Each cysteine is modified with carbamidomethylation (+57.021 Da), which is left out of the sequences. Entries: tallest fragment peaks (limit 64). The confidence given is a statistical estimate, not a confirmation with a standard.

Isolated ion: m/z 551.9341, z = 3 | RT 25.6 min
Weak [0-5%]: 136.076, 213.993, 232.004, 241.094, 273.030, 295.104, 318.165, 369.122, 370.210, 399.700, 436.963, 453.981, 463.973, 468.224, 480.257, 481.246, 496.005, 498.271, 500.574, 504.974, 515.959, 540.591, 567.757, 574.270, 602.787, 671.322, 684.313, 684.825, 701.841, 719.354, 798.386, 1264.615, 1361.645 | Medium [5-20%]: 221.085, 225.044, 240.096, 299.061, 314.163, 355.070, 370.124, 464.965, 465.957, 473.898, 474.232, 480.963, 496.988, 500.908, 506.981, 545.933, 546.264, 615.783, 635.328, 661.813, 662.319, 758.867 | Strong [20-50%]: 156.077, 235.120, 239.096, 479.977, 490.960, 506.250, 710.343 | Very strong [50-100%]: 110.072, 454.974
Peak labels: [(156.077, "y(1)"), (370.210, "y(3)"), (498.271, "y(4)"), (635.328, "y(5)"), (318.165, "y(5)++"), (798.386, "y(6)"), (399.700, "y(6)++"), (661.813, "y(11)++"), (710.343, "y(12)++"), (473.898, "y(12)+++"), (758.867, "y(13)++"), (506.250, "y(13)+++"), (235.120, "b(2)"), (671.322, "b(6)"), (480.257, "y(4)-H2O"), (481.246, "y(4)-NH3"), (701.841, "y(12)-NH3++"), (314.163, "b(3)-H2O"), (684.313, "b(12)-H2O++"), (545.933, "precursor-H2O+++"), (546.264, "precursor-NH3+++"), (110.072, "immonium H"), (136.076, "immonium Y"), (474.232, "y(12)+++ isotope"), (662.319, "y(11)++ isotope")]
Candidate sequences:
* HPPPNQANYHQTLH [almost certain, 99%]
Calculated monoisotopic mass: 1652.7808 Da; Protein: Mitogen-activated protein kinase kinase kinase 14 (MAP3K14, Q99558); Species: Homo sapiens; Measured neutral mass: 1652.780 Da

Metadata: Sample species: Homo sapiens. Precursor fragmentation: HCD.